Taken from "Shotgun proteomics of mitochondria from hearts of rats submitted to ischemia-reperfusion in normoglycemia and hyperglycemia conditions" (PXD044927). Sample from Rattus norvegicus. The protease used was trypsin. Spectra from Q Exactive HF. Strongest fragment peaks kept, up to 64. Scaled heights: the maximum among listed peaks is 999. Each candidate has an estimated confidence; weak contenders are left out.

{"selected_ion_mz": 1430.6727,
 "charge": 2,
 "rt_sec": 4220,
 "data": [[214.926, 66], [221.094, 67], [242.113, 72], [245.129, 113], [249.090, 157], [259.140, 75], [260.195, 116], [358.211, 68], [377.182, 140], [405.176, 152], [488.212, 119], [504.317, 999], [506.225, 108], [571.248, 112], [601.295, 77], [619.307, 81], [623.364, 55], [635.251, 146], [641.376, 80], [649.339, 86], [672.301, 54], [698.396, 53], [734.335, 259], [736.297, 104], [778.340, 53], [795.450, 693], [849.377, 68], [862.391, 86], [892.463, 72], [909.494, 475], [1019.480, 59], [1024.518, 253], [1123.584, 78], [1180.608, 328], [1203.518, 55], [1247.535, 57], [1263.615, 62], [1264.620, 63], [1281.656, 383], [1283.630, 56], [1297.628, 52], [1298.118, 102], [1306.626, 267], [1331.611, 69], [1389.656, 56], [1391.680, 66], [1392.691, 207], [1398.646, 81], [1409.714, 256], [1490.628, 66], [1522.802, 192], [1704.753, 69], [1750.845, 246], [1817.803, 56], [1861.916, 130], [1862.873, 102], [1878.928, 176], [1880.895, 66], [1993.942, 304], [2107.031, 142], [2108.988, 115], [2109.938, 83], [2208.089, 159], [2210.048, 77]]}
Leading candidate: M(+15.99)TPSGYTLDQC(+125.05)IQTGVDNPGHPFIK, probability 0.99
Error: +3.5 ppm | Explained intensity: 73% | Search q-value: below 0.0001 | Order not shown by the fragments: M1-T2, P3-Y6, P22-F23, I24-K25
Ion assignments: 504.317 is y4 | 795.450 is y7 | 909.494 is y8 | 1281.656 is y12 | 1180.608 is y11 | 1993.942 is y17 | 1306.626 is y23^2 | 1409.714 is y13 | 1024.518 is y9 | 1750.845 is y15 | 1392.691 is y13-NH3 | 1522.802 is y14 | 1878.928 is y16 | 2208.089 is y19 | 249.090 is b2 | 405.176 is PSGY internal | 635.251 is b6-H2O | 2107.031 is y18 | 260.195 is y2 | 245.129 is PF internal | 506.225 is PSGYT internal | 736.297 is b7-H2O | 1298.118 is y23-NH3^2 | 619.307 is PSGYTL internal | 641.376 is y5 | 1123.584 is y10 | 892.463 is y8-NH3 | 242.113 is PSG internal | 358.211 is PFI internal | 849.377 is b8-H2O | 221.094 is a2 | 1264.620 is y12-NH3 | 698.396 is y6 | 1297.628 is y23-H2O^2